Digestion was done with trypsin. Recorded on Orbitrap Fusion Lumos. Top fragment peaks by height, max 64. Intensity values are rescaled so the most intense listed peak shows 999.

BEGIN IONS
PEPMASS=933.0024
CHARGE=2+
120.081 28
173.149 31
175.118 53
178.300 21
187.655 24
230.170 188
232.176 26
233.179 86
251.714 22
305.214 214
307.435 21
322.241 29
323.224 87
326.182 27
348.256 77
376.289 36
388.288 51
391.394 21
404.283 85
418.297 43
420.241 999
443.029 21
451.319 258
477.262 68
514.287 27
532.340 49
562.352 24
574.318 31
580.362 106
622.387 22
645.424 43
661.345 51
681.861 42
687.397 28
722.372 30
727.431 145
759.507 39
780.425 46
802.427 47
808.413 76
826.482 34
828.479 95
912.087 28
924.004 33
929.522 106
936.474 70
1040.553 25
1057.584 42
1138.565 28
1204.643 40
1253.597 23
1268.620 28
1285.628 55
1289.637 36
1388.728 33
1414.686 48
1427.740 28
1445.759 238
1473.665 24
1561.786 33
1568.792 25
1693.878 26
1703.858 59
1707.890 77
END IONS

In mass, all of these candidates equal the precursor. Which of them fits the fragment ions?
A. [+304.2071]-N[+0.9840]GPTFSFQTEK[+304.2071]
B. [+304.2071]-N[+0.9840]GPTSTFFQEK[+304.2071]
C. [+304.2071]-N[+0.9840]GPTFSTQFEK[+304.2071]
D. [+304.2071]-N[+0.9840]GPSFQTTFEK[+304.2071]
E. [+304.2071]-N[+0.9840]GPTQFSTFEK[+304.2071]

Choose D, [+304.2071]-N[+0.9840]GPSFQTTFEK[+304.2071].

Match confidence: 99%
Ion assignments: 120.081 [immonium F]; 305.214 [cleaved tag]; 420.241 [b1]; 451.319 [y1]; 477.262 [b2]; 562.352 [y2-H2O]; 574.318 [b3]; 580.362 [y2]; 661.345 [b4]; 727.431 [y3]; 780.425 [a5]; 808.413 [b5]; 828.479 [y4]; 924.004 [prec-H2O^2]; 929.522 [y5]; 936.474 [b6]; 1040.553 [y6-NH3]; 1057.584 [y6]; 1138.565 [b8]; 1204.643 [y7]; 1268.620 [b9-NH3]; 1285.628 [b9]; 1388.728 [y9]; 1414.686 [b10]; 1427.740 [y10-H2O]; 1445.759 [y10]